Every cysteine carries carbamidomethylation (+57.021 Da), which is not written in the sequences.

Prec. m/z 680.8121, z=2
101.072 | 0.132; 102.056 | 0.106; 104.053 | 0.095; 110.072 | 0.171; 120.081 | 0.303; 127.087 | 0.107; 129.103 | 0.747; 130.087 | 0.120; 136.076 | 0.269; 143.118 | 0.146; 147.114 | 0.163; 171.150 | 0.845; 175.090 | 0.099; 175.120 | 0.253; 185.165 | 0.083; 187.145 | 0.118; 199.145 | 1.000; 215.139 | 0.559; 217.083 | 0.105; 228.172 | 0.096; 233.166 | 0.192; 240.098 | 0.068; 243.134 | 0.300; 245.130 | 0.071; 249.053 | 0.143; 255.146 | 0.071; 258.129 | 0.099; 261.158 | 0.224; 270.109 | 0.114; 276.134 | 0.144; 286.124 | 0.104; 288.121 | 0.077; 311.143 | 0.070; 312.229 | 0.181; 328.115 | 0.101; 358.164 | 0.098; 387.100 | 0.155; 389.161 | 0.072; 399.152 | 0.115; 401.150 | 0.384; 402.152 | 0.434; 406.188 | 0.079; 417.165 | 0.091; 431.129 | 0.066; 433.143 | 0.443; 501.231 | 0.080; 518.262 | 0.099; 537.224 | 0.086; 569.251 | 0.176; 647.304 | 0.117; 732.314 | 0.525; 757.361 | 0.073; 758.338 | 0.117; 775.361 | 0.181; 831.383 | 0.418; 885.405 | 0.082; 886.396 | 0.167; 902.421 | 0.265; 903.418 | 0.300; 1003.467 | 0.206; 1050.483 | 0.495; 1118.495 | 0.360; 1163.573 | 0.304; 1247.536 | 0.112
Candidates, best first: {"IEDTAVYYCAR": "99%"}
Modifications: only the fixed ones
Calculated monoisotopic mass: 1359.6129 Da
Precursor mass error: -2.4 ppm
Intensity explained: 32%
Bond coverage: 9 of 10
Source protein: Ig-like domain-containing protein (Q6LBS8)
Measured neutral mass: 1359.610 Da
Order taken from the database: C9-A10
Ions assigned:
| m/z | ion |
|---|---|
| 215.14 | a2 |
| 732.31 | y5 |
| 831.38 | y6 |
| 1118.50 | y9 |
| 243.13 | b2 |
| 903.42 | y7 isotope |
| 136.08 | immonium Y |
| 902.42 | y7 |
| 175.12 | y1 |
| 1003.47 | y8 |
| 569.25 | y4 |
| 270.11 | int DTA-H2O |
| 1247.54 | y10 |
| 102.06 | immonium E |
| 358.16 | b3 |
| 417.17 | int EDTA |
| 406.19 | y3 |
| 288.12 | int DTA |
| 389.16 | y3-NH3 |

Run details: The digestion used trypsin. The fragments were produced by HCD.